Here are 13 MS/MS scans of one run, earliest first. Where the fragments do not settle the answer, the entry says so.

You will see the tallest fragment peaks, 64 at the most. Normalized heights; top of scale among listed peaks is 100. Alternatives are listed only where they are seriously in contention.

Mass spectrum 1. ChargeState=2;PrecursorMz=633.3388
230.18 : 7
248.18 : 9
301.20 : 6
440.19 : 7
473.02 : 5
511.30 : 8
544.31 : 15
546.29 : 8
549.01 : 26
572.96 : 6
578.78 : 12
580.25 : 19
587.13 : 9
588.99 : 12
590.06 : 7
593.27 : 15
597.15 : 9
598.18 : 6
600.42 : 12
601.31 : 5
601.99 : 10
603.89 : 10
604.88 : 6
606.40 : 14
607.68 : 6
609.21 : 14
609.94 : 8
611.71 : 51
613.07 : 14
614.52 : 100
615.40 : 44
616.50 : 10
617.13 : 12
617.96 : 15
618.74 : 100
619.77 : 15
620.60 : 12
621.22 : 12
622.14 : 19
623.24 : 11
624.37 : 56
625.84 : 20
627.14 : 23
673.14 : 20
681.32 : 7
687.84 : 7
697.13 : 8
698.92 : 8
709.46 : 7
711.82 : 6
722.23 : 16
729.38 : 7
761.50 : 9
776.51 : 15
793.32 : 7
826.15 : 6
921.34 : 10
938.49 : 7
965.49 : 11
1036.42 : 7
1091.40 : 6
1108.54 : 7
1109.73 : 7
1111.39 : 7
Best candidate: (tmt)-AYEEAQK(ac)R
Reliability: 0.90
Modifications: a TMT 6/10/11-plex tag on the N-terminus and acetylation on K7 | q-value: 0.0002 | Protein: Pre-mRNA-splicing factor ATP-dependent RNA helicase DHX16 (DHX16, O60231) | Location: 204-211
Fragment ions: b1 at 301.20, y3 at 473.02, y4 at 544.31, b7 2+ at 546.29, b3 at 593.27, precursor-H2O 2+ at 624.37, y5 at 673.14, b4 at 722.23, b5 at 793.32, b6 at 921.34, y7 at 965.49, b7 at 1091.40

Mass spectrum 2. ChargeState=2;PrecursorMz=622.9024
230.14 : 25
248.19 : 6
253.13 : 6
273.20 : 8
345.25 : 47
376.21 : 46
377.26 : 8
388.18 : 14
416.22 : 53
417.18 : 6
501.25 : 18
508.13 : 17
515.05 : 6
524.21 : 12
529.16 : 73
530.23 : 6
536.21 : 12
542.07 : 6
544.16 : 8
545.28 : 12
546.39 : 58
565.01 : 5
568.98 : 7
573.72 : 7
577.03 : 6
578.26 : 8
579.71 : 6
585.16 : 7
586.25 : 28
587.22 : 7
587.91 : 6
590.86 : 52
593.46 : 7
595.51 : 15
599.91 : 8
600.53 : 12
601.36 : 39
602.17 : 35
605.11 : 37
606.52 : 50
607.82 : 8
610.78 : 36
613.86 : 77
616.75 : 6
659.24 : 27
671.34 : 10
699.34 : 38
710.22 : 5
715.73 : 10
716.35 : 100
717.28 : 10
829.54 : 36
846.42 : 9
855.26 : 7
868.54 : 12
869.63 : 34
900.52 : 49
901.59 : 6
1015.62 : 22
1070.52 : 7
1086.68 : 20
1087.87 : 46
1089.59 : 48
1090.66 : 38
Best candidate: (tmt)-DAIGIK(ac)K(tmt)
Reliability: 0.99
Modifications: a TMT 6/10/11-plex tag on the N-terminus, acetylation on K6 and a TMT 6/10/11-plex tag on K7 | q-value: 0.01 | Protein: Vascular endothelial zinc finger 1 (VEZF1, Q14119) | Location: 61-67
Fragment ions: b1 at 345.25, y1 at 376.21, y1 M+1 at 377.26, a2 at 388.18, b2 at 416.22, b2 M+1 at 417.18, a3 at 501.25, b3 at 529.16, b3 M+1 at 530.23, y2 at 546.39, b4 at 586.25, b4 M+1 at 587.22, precursor-H2O 2+ at 613.86, y3 at 659.24, a5 at 671.34, b5 at 699.34, y4 at 716.35, y4 M+1 at 717.28, y5 at 829.54, b6 at 869.63, y6 at 900.52, y6 M+1 at 901.59

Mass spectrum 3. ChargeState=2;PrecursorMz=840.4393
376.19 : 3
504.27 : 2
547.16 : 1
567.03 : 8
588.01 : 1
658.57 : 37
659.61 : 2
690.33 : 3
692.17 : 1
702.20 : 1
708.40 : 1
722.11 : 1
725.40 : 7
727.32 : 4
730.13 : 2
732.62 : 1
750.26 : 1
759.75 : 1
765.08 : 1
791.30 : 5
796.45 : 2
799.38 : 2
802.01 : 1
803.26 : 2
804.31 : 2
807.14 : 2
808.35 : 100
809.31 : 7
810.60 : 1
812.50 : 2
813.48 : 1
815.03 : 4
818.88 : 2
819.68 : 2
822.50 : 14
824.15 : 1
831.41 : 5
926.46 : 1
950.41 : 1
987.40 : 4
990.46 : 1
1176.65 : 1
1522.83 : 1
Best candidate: (tmt)-SSYYM(ox)IGEQK(tmt)
Reliability: 0.90
Modifications: a TMT 6/10/11-plex tag on the N-terminus, oxidation on M5 and a TMT 6/10/11-plex tag on K10 | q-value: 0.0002 | Protein: Nicotinamide N-methyltransferase (NNMT, P40261) | Location: 201-210
Fragment ions: b3 at 567.03, y4 at 690.33, y5 at 803.26, precursor-H2O 2+ at 831.41

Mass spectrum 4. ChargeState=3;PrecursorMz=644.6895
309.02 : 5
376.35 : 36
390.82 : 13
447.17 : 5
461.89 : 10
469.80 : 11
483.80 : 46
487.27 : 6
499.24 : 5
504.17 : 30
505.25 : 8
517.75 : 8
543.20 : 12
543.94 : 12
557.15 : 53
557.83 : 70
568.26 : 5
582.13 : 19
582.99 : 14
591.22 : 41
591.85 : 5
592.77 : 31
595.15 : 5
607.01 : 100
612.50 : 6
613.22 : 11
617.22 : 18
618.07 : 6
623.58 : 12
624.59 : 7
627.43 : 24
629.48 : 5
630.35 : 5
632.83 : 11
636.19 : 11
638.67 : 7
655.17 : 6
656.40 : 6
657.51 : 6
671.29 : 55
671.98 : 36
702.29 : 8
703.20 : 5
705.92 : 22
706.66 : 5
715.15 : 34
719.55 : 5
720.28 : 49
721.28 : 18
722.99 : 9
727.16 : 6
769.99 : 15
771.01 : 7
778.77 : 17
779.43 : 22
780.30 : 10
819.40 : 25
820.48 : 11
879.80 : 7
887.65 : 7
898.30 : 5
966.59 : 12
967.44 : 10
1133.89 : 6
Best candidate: (tmt)-HLHYWFVESQK(tmt)
Reliability: 0.99
Modifications: a TMT 6/10/11-plex tag on the N-terminus and a TMT 6/10/11-plex tag on K11 | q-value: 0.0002 | Protein: Lysosomal protective protein (CTSA, P10619) | Location: 61-71
Fragment ions: b3 2+ at 309.02, y1 at 376.35, b4 2+ at 390.82, y6 2+ or b5 2+ at 483.80, y2-NH3 at 487.27, y2 at 504.17, y2 M+1 at 505.25, b6 2+ at 557.15, y3 at 591.22, b7 2+ at 607.01, b3 at 617.22, b3 M+1 at 618.07, b8 2+ at 671.29, y4-H2O at 702.29, b9-H2O 2+ at 705.92, b9 2+ at 715.15, y4 at 720.28, y4 M+1 at 721.28, b10-H2O 2+ at 769.99, b10 2+ at 778.77, y5 at 819.40, y5 M+1 at 820.48

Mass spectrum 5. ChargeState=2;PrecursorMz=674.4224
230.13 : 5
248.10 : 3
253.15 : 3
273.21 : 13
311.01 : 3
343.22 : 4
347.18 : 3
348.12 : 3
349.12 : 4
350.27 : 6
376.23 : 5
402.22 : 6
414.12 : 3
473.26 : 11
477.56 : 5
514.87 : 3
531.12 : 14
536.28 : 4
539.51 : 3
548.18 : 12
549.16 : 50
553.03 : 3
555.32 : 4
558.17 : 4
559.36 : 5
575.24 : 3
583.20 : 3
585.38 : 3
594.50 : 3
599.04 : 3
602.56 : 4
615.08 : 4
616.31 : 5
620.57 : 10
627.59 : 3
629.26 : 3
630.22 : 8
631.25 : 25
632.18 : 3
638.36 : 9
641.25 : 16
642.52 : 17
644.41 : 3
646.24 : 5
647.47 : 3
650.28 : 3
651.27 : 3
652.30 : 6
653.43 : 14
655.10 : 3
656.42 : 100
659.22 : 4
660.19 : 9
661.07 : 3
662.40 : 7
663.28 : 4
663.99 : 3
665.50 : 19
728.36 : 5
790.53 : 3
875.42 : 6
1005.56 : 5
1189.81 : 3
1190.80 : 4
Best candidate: (tmt)-LSQK(ac)FPK(tmt)
Reliability: 0.90
Modifications: a TMT 6/10/11-plex tag on the N-terminus, acetylation on K4 and a TMT 6/10/11-plex tag on K7 | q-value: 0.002
Fragment ions: b1 at 343.22, y1 at 376.23, a2 at 402.22, y2 at 473.26, precursor-H2O 2+ at 665.50, b4 at 728.36, y4 at 790.53, b5 at 875.42, y6 at 1005.56

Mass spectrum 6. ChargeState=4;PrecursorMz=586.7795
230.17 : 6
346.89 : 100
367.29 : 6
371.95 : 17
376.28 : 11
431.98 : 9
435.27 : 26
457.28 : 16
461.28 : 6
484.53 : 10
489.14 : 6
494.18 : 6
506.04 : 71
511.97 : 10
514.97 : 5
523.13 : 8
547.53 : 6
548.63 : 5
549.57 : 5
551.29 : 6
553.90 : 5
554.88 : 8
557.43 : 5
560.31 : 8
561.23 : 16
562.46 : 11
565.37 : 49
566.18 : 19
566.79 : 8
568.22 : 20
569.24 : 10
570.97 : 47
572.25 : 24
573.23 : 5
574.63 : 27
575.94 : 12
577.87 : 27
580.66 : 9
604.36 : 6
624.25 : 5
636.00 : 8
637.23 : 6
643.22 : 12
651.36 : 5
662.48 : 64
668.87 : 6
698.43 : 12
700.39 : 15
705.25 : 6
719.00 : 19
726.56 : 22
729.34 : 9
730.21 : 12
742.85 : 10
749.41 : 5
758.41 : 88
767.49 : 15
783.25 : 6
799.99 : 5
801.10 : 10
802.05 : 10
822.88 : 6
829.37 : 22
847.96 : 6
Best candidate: (tmt)-LNWGEPM(ox)HWHLDMYNR
Reliability: 0.95
Modifications: a TMT 6/10/11-plex tag on the N-terminus and oxidation on M7 | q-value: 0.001 | Protein: NADH dehydrogenase [ubiquinone] 1 beta subcomplex subunit 8, mitochondrial (NDUFB8, O95169) | Location: 99-114
Fragment ions: y3-NH3 at 435.27, b2 at 457.28, y11 3+ at 506.04, y4-H2O at 565.37, y4-H2O M+1 at 566.18, y8 2+ or y13 3+ at 568.22, b3 at 643.22, y5 at 698.43, b4 at 700.39, y11 2+ at 758.41, b10 2+ at 767.49, y12 2+ at 822.88, b5 at 829.37

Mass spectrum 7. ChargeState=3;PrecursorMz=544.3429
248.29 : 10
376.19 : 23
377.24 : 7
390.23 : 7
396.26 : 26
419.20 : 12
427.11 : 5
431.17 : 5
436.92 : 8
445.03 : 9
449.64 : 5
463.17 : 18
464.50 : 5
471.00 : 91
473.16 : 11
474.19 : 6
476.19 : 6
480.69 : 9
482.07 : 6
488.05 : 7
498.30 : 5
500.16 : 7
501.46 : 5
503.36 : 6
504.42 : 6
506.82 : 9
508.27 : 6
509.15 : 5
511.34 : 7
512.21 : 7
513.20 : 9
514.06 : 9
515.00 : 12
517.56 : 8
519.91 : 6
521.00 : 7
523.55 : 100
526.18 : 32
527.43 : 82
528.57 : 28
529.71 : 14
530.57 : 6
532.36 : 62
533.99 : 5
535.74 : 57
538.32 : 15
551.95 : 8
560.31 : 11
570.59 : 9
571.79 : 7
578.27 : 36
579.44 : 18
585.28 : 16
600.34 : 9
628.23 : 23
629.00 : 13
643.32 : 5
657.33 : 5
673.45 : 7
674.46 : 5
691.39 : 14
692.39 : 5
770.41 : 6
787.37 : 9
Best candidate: (tmt)-VLSGALK(ac)LDSK(tmt)
Reliability: 0.99
Modifications: a TMT 6/10/11-plex tag on the N-terminus, acetylation on K7 and a TMT 6/10/11-plex tag on K11 | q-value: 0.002 | Protein: Ethylmalonyl-CoA decarboxylase (ECHDC1, Q9NTX5) | Location: 211-221
Fragment ions: y1 at 376.19, y1 M+1 at 377.24, y5 2+ at 431.17, y2 at 463.17, b7 2+ at 471.00, y7 2+ at 523.55, b8 2+ at 527.43, precursor-H2O 3+ at 538.32, y8 2+ at 551.95, y3-H2O at 560.31, y3 at 578.27, b9 2+ at 585.28, b10 2+ at 628.23, b5 at 657.33, y4 at 691.39, y4 M+1 at 692.39, b6 at 770.41

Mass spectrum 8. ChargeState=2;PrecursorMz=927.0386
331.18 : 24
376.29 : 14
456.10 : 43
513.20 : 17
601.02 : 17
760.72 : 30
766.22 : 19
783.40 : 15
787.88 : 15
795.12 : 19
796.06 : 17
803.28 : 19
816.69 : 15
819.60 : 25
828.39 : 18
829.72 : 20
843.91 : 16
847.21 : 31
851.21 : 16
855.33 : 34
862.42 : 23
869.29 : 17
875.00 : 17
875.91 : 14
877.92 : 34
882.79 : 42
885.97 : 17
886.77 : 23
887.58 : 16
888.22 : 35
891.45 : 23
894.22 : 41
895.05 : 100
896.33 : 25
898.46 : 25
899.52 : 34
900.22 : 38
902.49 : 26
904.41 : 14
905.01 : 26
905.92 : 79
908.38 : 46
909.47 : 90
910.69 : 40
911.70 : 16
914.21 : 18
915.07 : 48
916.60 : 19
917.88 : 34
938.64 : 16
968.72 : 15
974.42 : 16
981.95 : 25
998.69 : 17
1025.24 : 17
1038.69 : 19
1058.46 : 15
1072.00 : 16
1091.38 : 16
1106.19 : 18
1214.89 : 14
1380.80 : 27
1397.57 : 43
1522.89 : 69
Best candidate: (tmt)-TPEAVQK(ac)LLEQGLR
Reliability: 0.90
Modifications: a TMT 6/10/11-plex tag on the N-terminus and acetylation on K7 | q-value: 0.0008 | Protein: Fatty acid synthase (FASN, P49327) | Location: 430-443
Fragment ions: b1 at 331.18, y7 at 828.39, b6 at 855.33, precursor-H2O 2+ at 917.88, y8 at 998.69, b10 at 1380.80, y13 at 1522.89

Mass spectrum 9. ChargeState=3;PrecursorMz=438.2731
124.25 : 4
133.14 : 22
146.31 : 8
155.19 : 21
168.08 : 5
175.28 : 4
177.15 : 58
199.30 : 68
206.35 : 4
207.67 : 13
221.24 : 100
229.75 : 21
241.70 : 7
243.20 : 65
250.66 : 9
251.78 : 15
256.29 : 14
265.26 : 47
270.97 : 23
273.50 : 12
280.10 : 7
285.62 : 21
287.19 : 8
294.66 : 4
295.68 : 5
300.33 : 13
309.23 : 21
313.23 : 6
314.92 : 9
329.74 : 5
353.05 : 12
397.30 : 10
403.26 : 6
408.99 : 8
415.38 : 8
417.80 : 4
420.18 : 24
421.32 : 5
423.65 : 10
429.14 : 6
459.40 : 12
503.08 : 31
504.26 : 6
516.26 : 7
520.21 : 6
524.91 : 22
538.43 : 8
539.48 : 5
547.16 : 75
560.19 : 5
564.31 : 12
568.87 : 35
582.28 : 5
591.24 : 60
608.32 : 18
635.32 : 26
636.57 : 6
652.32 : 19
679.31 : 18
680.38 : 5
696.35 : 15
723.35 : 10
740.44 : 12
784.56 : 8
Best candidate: none found

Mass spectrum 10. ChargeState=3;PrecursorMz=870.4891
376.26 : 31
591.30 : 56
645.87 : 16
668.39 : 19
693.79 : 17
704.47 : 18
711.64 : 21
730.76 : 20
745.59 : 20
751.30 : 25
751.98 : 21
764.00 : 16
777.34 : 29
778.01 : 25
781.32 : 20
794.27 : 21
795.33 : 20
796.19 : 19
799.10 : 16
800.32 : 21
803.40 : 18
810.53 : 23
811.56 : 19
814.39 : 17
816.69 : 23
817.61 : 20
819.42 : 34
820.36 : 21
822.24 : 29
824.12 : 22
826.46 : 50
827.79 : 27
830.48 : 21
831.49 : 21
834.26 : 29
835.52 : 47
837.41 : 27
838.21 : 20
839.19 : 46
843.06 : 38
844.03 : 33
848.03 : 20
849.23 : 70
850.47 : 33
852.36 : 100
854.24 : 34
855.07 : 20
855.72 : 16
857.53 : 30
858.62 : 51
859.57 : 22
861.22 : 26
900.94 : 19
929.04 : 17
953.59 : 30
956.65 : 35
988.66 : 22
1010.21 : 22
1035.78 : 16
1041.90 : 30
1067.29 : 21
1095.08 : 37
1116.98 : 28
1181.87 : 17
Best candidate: (tmt)-AVFYNSVNGIIFVHDLTNK(tmt)
Reliability: 0.90
Modifications: a TMT 6/10/11-plex tag on the N-terminus and a TMT 6/10/11-plex tag on K19 | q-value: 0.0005 | Protein: Rab-like protein 3 (RABL3, Q5HYI8) | Location: 82-100
Fragment ions: y1 at 376.26, y3 at 591.30, y4 at 704.47, b12 2+ at 778.01, y12 2+ at 800.32, y5 at 819.42, y5 M+1 at 820.36, b13 2+ at 827.79, b15 2+ at 953.59, y6 at 956.65, b16 2+ at 1010.21

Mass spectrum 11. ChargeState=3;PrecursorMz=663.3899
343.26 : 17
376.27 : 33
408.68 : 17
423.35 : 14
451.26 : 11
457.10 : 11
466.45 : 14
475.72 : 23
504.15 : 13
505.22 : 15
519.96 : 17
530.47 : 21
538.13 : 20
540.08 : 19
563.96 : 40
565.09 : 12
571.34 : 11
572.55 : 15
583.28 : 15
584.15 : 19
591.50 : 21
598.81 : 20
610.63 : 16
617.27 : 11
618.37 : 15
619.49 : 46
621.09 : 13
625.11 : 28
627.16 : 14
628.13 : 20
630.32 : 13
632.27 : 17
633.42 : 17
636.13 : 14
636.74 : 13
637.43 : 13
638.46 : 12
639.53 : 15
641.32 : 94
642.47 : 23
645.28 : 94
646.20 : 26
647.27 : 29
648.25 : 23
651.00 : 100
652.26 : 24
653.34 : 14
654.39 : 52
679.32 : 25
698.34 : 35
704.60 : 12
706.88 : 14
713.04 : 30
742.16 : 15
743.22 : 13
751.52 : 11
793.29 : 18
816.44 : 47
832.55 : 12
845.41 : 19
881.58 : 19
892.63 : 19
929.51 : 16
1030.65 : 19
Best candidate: (tmt)-LNLQFLTLHDYLLR
Reliability: 0.99
Modifications: a TMT 6/10/11-plex tag on the N-terminus | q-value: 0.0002 | Protein: RNA helicase aquarius (AQR, O60306) | Location: 455-468
Fragment ions: b1 at 343.26, b7 2+ at 530.47, y5 at 679.32, b4 at 698.34, b10 2+ at 713.04, y6 at 816.44, b5 at 845.41, y7 at 929.51

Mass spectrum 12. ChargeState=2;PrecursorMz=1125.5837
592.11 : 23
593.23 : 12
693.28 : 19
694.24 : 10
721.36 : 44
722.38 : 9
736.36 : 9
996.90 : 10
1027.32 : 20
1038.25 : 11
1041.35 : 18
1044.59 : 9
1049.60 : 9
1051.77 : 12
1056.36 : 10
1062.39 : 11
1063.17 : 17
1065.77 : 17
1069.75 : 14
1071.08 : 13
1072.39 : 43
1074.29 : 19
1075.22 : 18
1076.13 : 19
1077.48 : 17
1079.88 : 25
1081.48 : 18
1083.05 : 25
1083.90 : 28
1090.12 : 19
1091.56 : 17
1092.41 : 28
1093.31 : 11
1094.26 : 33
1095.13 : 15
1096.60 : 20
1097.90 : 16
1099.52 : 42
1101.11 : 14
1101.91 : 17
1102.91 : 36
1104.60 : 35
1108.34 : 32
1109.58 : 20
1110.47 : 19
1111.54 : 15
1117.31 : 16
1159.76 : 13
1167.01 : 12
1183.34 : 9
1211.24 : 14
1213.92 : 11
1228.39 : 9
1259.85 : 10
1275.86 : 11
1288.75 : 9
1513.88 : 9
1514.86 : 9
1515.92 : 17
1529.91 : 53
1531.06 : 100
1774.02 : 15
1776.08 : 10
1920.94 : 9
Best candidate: (tmt)-TFNEPGSEYFIFLLSTR
Reliability: 0.90
Modifications: a TMT 6/10/11-plex tag on the N-terminus | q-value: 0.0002 | Protein: SWI/SNF-related matrix-associated actin-dependent regulator of chromatin subfamily A member 4 (SMARCA4, P51532) | Location: 1141-1157
Fragment ions: b3 at 592.11, b3 M+1 at 593.23, a4 at 693.28, b4 at 721.36, b4 M+1 at 722.38, y6 at 736.36, b8 at 1091.56, y9 at 1159.76, y10 at 1288.75, y13 at 1529.91

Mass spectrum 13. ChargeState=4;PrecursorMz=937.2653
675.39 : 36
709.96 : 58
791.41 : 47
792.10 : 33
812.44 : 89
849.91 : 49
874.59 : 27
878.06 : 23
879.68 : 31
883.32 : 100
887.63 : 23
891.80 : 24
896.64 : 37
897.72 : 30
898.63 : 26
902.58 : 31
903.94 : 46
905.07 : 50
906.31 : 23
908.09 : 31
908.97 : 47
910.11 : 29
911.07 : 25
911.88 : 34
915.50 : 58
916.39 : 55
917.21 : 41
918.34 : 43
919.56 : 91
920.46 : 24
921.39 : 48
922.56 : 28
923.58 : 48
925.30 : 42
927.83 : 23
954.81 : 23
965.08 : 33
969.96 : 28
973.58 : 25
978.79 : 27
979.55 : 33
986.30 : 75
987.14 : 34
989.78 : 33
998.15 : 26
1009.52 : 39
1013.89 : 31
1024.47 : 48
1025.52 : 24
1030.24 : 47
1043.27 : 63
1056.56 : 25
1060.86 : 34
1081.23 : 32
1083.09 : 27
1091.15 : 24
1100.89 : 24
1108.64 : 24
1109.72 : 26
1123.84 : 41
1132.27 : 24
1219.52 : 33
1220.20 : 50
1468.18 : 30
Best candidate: (tmt)-LLHINATALLEYPEYSGPLLPASAVAPGPSALDR
Reliability: 0.60
Fragment ions: b11 2+ at 709.96, y8 at 812.44, b6-NH3 at 874.59, y9 at 883.32, b6 at 891.80, y20 2+ at 969.96, b15 2+ at 986.30, y22 2+ at 1083.09, b26 2+ at 1468.18

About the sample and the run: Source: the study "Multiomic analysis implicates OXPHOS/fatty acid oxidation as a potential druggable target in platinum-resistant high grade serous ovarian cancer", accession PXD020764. The sample is from Homo sapiens. Cell lysates digested, acetyl-lysine peptides enriched with an antibody, TMT-10plex labelled with a pooled bridge channel, analysed by LC-MS/MS on an Orbitrap Fusion. The sample: material: cells; health: high grade serous ovarian cancer; extract: acetyl-lysine peptide enrichment (acetylome); multiplexed conditions: cell line pairs (platinum-sensitive and resistant), carboplatin 8 h, 24 h or vehicle, plus bridge channel. The digesting enzyme was trypsin. Fragmentation: CID; instrument: Orbitrap Fusion. Expect fragment mass errors of up to 0.5 m/z.